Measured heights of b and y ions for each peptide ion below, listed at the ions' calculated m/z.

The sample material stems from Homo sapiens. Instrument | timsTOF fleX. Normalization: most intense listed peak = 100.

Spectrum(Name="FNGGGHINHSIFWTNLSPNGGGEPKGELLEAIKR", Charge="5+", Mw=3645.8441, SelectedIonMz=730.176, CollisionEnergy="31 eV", mz=[303.214, 399.188, 467.718, 511.234, 567.776, 616.378, 627.382, 641.310, 720.414, 729.462, 734.349, 748.925, 777.436, 784.873, 834.457, 841.895, 842.546, 882.984, 898.437, 926.500, 941.953, 990.479, 1021.460, 1028.610, 1090.587, 1134.544, 1281.612], I=[46, 20, 58, 63, 74, 68, 55, 65, 43, 8, 49, 62, 62, 59, 72, 80, 49, 100, 71, 79, 93, 80, 16, 26, 27, 44, 24], label=["y2", "b8++", "b9++", "b10++", "b11++", "y5", "y11++", "b12++", "y13++", "y6", "b13++", "y14++", "y15++", "b14++", "y16++", "b15++", "y7", "y17++", "b16++", "y18++", "b17++", "b18++", "b10", "y9", "y21++", "b11", "b12"])

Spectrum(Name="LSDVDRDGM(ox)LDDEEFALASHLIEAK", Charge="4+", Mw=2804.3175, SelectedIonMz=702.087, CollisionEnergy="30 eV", mz=[491.290, 503.219, 526.809, 559.761, 600.343, 617.274, 664.864, 674.788, 686.347, 710.420, 729.385, 786.899, 797.452, 803.831, 844.412, 858.395, 868.489, 900.954, 969.425, 974.472, 981.573, 1002.983, 1005.431, 1052.610, 1173.531, 1199.678, 1348.568, 1572.790], I=[55, 100, 82, 64, 89, 35, 9, 61, 69, 82, 61, 65, 53, 47, 61, 13, 47, 44, 45, 9, 72, 72, 20, 22, 66, 41, 59, 9], label=["y9++", "b9++", "y10++", "b10++", "y11++", "b11++", "y12++", "b12++", "b6", "y6", "y13++", "y14++", "y7", "b14++", "y15++", "b8", "y8", "y16++", "b17++", "y17++", "y9", "y18++", "b9", "y10", "b21++", "y11", "b12", "y14"])

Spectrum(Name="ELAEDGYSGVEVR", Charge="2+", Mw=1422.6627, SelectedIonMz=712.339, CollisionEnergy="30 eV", mz=[274.187, 314.171, 403.230, 443.214, 502.298, 558.241, 559.320, 615.262, 646.352, 778.325, 809.415, 865.357, 866.437, 981.464, 1021.447, 1110.506, 1150.490, 1181.543], I=[39, 21, 80, 33, 17, 77, 73, 59, 97, 19, 34, 31, 100, 54, 49, 46, 42, 36], label=["y2", "b3", "y3", "b4", "y4", "b5", "y5", "b6", "y6", "b7", "y7", "b8", "y8", "y9", "b10", "y10", "b11", "y11"])

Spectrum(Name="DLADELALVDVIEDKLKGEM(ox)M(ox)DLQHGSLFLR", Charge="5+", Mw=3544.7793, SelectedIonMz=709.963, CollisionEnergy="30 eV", mz=[229.118, 415.182, 415.238, 435.271, 479.267, 535.809, 544.225, 657.309, 692.409, 728.346, 829.468, 833.390, 897.437, 940.499, 953.979, 957.526, 1018.027, 1070.611, 1353.186], I=[28, 21, 46, 40, 29, 100, 49, 26, 31, 34, 5, 35, 12, 47, 39, 12, 43, 16, 26], label=["b2", "b4", "y7++", "y3", "y8++", "y9++", "b5", "b6", "y6", "b7", "y7", "y14++", "y15++", "b9", "y16++", "y8", "y17++", "y9", "y23++"])

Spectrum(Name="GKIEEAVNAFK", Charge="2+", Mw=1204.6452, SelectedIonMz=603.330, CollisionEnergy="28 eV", mz=[299.208, 365.218, 557.293, 628.330, 649.367, 778.409, 907.452, 912.479, 1020.536, 1059.547], I=[100, 74, 40, 52, 49, 74, 38, 27, 11, 14], label=["b3", "y3", "b5", "b6", "y6", "y7", "y8", "b9", "y9", "b10"])

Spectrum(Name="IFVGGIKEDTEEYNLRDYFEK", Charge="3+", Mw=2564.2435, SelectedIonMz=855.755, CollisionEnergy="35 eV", mz=[261.160, 360.228, 423.224, 474.271, 485.753, 586.287, 587.355, 701.314, 803.873, 854.925, 857.415, 861.386, 925.908, 970.499, 989.955, 1046.497, 1072.021, 1153.053, 1210.076, 1247.605], I=[9, 54, 35, 33, 84, 32, 12, 62, 70, 90, 100, 26, 68, 22, 65, 65, 41, 80, 83, 36], label=["b2", "b3", "y3", "b5", "y7++", "y4", "b6", "y5", "y12++", "b15++", "y6", "y13++", "y14++", "y7", "y15++", "y16++", "b18++", "y19++", "b20++", "y9"])

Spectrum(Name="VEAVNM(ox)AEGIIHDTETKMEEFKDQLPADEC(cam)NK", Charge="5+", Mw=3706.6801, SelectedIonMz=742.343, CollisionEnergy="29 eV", mz=[300.155, 417.177, 731.339, 797.364, 813.377, 833.346, 860.382, 927.949, 993.469], I=[51, 65, 34, 43, 100, 54, 57, 52, 77], label=["b3", "y7++", "b7", "y13++", "b15++", "y7", "b8", "b17++", "b18++"])